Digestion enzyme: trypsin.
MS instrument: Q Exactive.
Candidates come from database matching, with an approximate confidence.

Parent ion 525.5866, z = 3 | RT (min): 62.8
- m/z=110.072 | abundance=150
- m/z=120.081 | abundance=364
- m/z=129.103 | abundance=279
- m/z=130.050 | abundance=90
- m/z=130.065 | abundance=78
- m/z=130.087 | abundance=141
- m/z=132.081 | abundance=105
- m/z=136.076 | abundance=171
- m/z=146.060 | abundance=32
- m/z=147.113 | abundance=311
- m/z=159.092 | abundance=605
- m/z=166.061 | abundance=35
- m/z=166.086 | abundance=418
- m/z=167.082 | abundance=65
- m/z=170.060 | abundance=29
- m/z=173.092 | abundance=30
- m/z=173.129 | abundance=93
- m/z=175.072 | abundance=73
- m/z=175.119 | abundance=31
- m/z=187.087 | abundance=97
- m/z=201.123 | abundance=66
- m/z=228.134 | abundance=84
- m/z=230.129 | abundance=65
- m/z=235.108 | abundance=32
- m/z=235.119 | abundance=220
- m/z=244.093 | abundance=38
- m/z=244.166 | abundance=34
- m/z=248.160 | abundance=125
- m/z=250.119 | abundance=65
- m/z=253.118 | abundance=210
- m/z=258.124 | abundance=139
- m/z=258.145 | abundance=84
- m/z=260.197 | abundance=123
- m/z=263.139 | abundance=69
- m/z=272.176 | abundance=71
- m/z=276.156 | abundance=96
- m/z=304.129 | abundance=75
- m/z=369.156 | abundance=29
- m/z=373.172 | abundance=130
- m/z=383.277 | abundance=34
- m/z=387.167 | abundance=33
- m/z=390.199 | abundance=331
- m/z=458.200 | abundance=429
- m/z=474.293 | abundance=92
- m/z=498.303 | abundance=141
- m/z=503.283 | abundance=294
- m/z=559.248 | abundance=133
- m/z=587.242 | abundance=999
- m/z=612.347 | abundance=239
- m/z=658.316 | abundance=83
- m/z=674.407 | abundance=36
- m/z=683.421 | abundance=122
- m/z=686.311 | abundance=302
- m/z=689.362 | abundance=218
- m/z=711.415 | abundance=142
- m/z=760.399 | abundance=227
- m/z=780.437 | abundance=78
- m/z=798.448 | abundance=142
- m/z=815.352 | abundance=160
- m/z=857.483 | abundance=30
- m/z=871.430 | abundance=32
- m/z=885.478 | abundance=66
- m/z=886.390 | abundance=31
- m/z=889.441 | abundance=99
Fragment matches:
147.113 y1 +K
276.156 y2 +E
390.199 y3 +N
503.283 y4 +I
689.362 y5 +W
760.399 y6 +A
889.441 y7 +E
458.200 b4
587.242 b5 +E
686.311 b6 +V
815.352 b7 +E
886.390 b8 +A
129.103 y1-H2O
130.087 y1-NH3
258.145 y2-H2O
373.172 y3-NH3
187.087 y3-NH3++
871.430 y7-H2O
559.248 a5
658.316 a6
228.134 int IN
230.129 int AW-CO
244.093 int NE
258.124 int AW
369.156 int EAW-H2O
387.167 int EAW
159.092 immonium W
Call: RDADEVEAWINEK
Estimated probability: 99%
Modifications: none | Formula: C67H103N19O25 | Monoisotopic mass: 1573.7372 Da | Precursor mass error: +0.5 ppm | Intensity explained: 58% | Bonds covered: 9 of 12 | Precursor neutral mass: 1573.738 Da | Stretches of unproven order: R1-D4